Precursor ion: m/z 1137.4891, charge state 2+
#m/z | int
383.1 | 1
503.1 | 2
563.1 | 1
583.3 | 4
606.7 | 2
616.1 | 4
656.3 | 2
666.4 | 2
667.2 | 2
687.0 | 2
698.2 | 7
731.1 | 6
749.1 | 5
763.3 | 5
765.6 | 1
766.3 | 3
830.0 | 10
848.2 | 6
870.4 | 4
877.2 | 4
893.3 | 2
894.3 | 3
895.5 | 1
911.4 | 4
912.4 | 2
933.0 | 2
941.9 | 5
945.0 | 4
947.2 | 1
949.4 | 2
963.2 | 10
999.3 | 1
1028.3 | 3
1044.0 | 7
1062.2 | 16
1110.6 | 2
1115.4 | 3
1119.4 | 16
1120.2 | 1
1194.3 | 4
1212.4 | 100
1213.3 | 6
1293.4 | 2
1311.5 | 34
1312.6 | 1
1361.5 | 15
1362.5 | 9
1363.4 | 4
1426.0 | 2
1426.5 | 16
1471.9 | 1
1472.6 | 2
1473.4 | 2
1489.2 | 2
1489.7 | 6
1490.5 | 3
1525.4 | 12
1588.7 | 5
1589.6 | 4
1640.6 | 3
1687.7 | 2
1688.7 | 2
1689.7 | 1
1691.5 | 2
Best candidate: EFDELDVDVPSGTGDDAEHAR
Certainty: 0.99
Modified residues: none
Formula: C94H140N26O40
Calculated mass: 2272.9720 Da
Share of listed intensity explained: 69%
Species: Halobacterium salinarum
Precursor neutral mass: 2272.964 Da
Interpreted peaks: {"1212.4": "y(12)", "1311.5": "y(13)", "1426.5": "y(14)", "1062.2": "b(9)", "1525.4": "y(15)", "963.2": "b(8)", "830.0": "b(7)-H2O", "698.2": "y(6)", "731.1": "b(6)-H2O", "1213.3": "y(12) isotope", "848.2": "b(7)", "941.9": "y(18)^2", "763.3": "y(15)^2", "749.1": "b(6)", "870.4": "y(8)", "1194.3": "y(12)-H2O", "616.1": "b(5)-H2O", "877.2": "y(17)^2", "583.3": "y(5)", "1640.6": "y(16)", "1028.3": "y(10)", "1115.4": "y(11)", "503.1": "b(4)-H2O", "1691.5": "b(16)", "1312.6": "y(13) isotope", "383.1": "y(3)"}

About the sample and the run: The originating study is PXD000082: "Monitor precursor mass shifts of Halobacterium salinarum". Species in the dataset: Halobacterium salinarum and Homo sapiens. The sample: strain: NRC-1; material: gas vesicle-depleted cell lysate; medium: complex Halobacterium medium with trace metals (CM+). Protease used: trypsin. Spectra were recorded on LTQ Orbitrap using CID fragmentation. MS2 resolution: low (0.5 m/z tolerance).